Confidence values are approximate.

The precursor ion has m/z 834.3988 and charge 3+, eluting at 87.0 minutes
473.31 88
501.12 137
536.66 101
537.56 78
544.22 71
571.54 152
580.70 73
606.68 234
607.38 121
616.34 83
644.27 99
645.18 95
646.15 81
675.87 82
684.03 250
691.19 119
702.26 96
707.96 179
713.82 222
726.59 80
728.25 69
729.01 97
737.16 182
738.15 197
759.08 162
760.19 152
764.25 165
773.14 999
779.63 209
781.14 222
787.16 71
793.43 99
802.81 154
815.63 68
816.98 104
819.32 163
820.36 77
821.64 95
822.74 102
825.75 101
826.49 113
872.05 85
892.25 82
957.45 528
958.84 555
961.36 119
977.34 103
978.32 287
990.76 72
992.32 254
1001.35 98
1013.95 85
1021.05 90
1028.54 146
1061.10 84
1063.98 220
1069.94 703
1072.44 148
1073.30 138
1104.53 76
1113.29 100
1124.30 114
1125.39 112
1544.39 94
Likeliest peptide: (+229.16)-EAANDTGLASAQDAPTGPQLSEE
Match confidence: 0.90
PTMs: a TMT 6/10/11-plex tag on the N-terminus
Chemical formula: C100[13C]4H166N27[15N]O43
Share of listed intensity explained: 37%
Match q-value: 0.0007
Taxon: Mus musculus
Observed mass: 2500.175 Da
Order not shown by the fragments: E1-A3, N4-L8, S10-D13, P18-L20
Marked peaks: 473.31 a3; 501.12 b3; 606.68 b11-H2O^2+; 702.26 y6; 728.25 b13-H2O^2+; 737.16 b13^2+; 759.08 y7; 773.14 b14^2+; 821.64 b15^2+; 872.05 b16^2+; 957.45 y9; 1001.35 b8; 1028.54 y10; 1069.94 b20^2+; 1072.44 b9; 1113.29 b21^2+

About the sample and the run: Species listed for the study: Homo sapiens and Mus musculus. Experimental condition: material: hippocampus; tmt channels: Ubqln2 knockout and wild type littermates mixed; method: TMT10-plex SPS-MS3, Orbitrap Fusion; fraction: 4. For digestion, trypsin was used. Acquired with CID fragmentation. Fragment masses are of low resolution, good to about 0.5 m/z.